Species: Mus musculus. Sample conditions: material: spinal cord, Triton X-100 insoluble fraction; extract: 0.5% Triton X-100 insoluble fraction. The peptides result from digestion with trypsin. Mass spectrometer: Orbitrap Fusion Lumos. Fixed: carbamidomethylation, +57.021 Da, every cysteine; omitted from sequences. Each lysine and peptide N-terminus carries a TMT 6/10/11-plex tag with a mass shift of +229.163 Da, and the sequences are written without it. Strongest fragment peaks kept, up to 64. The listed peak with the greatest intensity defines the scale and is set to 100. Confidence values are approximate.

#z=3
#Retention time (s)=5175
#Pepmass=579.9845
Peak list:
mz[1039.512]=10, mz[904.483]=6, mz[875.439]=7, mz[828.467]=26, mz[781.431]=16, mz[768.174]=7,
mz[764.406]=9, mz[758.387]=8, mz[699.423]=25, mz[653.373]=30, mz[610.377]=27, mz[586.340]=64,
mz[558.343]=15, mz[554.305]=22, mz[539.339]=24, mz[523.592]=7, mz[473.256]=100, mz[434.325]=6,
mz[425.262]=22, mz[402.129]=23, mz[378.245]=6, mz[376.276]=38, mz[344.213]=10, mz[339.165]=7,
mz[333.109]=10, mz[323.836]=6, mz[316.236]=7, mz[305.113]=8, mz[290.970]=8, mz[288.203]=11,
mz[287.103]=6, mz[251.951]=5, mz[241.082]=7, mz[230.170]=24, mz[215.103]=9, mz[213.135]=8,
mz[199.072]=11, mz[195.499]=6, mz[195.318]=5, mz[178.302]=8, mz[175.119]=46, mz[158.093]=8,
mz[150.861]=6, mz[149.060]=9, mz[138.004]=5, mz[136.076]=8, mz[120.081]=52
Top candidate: NELLEEQVEHIR
Match confidence: 99%
Modifications: only the fixed ones; Formula: C72[13C]4H125N20[15N]O25; Calculated monoisotopic mass: 1736.9260 Da; Mass error: +3.3 ppm; Explained intensity: 56%; Bond coverage: 11 of 11; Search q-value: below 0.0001; Order not shown by the fragments: none
Peak identities: 175.119 (y1) | 288.203 (y2) | 425.262 (y3) | 213.135 (y3++) | 554.305 (y4) | 653.373 (y5) | 781.431 (y6) | 1039.512 (y8) | 344.213 (b1) | 473.256 (b2) | 586.340 (b3) | 699.423 (b4) | 828.467 (b5) | 158.093 (y1-NH3) | 764.406 (y6-NH3) | 558.343 (a3) | 230.170 (whole tag)